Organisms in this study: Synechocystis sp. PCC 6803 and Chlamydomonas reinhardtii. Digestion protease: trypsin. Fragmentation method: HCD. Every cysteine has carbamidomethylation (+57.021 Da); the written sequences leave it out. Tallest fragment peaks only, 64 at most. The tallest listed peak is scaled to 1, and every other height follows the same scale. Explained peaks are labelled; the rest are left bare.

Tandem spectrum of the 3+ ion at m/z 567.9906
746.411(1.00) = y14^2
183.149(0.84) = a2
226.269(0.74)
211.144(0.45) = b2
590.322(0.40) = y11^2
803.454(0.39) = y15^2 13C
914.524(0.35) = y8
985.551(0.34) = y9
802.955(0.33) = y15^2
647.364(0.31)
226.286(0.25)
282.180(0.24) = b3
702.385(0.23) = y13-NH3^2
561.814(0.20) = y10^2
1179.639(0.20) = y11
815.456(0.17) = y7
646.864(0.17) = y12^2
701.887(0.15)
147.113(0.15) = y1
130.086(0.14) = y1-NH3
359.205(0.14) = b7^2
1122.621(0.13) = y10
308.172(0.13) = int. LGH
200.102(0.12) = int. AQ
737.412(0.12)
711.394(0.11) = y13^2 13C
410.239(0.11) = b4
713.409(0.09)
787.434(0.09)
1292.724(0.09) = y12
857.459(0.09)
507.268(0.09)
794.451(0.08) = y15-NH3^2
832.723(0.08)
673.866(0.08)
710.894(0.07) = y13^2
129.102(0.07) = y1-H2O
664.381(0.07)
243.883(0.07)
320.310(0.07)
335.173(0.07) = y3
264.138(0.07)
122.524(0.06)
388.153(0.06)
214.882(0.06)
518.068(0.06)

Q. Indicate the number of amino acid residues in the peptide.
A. It contains 16 residues.

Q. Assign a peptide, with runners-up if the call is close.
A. PLAQLGHAVQRPVGMK
Match probability: 99%
Close rivals: none in contention

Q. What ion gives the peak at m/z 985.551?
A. At m/z 985.551 the ion is y9, which denotes the last 9 residues (AVQRPVGMK), charge 1+.

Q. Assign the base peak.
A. The signal at m/z 746.411 is annotated y14^2: the last 14 residues (AQLGHAVQRPVGMK), charge 2+.

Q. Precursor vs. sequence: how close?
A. Theory gives m/z 567.9909; the error is then -0.5 ppm.

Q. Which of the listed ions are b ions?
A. b2, b3, b4 and b7.